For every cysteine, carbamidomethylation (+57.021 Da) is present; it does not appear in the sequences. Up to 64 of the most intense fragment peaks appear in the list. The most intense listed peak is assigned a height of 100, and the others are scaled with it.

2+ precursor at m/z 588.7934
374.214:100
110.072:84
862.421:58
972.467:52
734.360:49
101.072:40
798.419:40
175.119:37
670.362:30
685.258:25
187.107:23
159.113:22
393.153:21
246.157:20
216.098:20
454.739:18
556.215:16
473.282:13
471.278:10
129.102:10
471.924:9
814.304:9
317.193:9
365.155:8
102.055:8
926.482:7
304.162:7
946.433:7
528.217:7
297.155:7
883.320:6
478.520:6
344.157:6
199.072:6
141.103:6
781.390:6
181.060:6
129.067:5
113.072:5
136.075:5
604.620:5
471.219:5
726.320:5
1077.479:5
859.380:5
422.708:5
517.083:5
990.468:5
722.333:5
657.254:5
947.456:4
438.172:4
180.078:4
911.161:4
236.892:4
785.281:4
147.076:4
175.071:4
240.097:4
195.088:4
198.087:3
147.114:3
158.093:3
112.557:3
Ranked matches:
#1 VSQQM[Oxidation]NVGAAR, 99%
Precursor error: +0.5 ppm
Explained intensity: 50%
Cleavages seen: 8 of 10
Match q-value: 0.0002
Protein match: 60S ribosomal protein L35, putative (Tb09.160.0700, Q38FW8)
Location: 34-44
Protein's organism: Trypanosoma brucei
Measured neutral mass: 1175.572 Da
Stretches of unproven order: V1-S2, M5-N6
Assigned peaks:
| m/z | ion |
|---|---|
| 175.119 | y1 +R |
| 246.157 | y2 +A |
| 317.193 | y3 +A |
| 374.214 | y4 +G |
| 473.282 | y5 +V |
| 734.360 | y7 +M[Oxidation]N |
| 862.421 | y8 +Q |
| 187.107 | b2 +VS |
| 158.093 | y1-NH3 |
| 670.362 | y7-CH4SO |
| 798.419 | y8-CH4SO |
| 926.482 | y9-CH4SO |
| 297.155 | b3-H2O |
| 159.113 | a2 |
| 344.157 | int. SQQ |
| 101.072 | imm. Q |

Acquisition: Sample origin: Trypanosoma brucei. The sample: material: cells; time: bloodstream form. Protease: trypsin. Which instrument? Q Exactive. Where isotope peaks gave a fragment's charge, it was converted to its singly charged m/z.